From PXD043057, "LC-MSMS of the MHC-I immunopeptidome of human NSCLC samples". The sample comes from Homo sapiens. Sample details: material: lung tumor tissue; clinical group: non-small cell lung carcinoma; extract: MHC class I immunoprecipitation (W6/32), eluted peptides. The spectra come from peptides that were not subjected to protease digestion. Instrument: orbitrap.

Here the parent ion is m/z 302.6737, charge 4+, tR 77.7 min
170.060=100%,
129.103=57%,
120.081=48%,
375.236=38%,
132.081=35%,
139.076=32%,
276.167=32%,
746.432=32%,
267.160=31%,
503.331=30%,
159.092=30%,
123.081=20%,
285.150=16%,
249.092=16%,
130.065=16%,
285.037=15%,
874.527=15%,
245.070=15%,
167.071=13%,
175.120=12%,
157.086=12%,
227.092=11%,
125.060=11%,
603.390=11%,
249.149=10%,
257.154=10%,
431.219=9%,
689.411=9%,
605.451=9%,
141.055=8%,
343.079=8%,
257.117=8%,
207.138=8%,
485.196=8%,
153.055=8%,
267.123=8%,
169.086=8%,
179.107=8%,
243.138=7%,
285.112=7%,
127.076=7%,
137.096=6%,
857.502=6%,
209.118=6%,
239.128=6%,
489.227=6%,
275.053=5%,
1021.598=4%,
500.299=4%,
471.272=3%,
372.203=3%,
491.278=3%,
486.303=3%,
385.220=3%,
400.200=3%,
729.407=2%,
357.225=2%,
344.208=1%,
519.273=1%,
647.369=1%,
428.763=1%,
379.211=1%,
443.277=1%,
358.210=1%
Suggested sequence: WFKGWKVTR
Confidence: very high, 99%
Mass error: -0.4 ppm; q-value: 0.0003; Observed mass: 1206.666 Da; Stretches of unproven order: none
Peak assignments: Imm-F 120.081 | Imm-W 159.092 | y1 175.120 | y2 276.167 | y3-H2O 357.225 | y3-NH3 358.210 | internal-KGW 372.203 | y3 375.236 | y7-H2O^2 428.763 | internal-GWKV 471.272 | y4-NH3 486.303 | a4 491.278 | internal-KGWK 500.299 | y4 503.331 | b4 519.273 | y5 689.411 | y6-NH3 729.407 | y6 746.432 | y7-NH3 857.502 | y7 874.527 | y8 1021.598